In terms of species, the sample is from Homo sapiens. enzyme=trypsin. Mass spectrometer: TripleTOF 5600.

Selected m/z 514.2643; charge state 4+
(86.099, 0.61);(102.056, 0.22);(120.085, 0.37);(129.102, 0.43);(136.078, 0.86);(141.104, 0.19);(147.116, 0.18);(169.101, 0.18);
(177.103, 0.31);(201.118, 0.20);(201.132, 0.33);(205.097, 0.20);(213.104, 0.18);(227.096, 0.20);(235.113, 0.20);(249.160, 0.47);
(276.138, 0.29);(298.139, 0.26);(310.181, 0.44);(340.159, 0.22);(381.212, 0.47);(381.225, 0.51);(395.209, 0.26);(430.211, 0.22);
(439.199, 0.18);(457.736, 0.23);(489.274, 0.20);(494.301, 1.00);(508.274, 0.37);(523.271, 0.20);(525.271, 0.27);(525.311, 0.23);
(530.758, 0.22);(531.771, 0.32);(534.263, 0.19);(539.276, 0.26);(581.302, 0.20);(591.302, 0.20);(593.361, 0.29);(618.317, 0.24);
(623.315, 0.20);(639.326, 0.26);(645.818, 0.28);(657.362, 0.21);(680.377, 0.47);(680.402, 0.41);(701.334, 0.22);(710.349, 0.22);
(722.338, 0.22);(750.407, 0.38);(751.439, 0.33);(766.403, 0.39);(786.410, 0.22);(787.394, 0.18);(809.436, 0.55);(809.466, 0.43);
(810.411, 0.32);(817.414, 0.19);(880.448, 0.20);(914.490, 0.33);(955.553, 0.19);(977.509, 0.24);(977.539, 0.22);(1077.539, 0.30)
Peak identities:
imm(L/I): 86.099
imm(E): 102.056
y1-H2O: 129.102
imm(Y): 136.078
y1: 147.116
int(PAE): 298.139
y2: 310.181
y3: 381.212
int(PANF): 430.211
int(FQY): 439.199
b8++: 457.736
y9++: 489.274
y4: 494.301
b5-NH3: 508.274
b5: 525.311
b9-NH3++: 530.758
b9++: 539.276
y5: 593.361
b11++: 623.315
y6: 680.402
b13-H2O++: 722.338
b7: 786.410
y7: 809.436
b8: 914.490
y9: 977.539
b9: 1077.539
Candidate peptides:
#1 LKDPANFQYPAESVLAYK [confident]
Modifications: none; Molecular formula: C96H144N22O28; Explained intensity: 47%; Bonds covered: 11 of 17; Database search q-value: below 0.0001; Protein: NAD(P)H dehydrogenase [quinone] 1 (NQO1, P15559)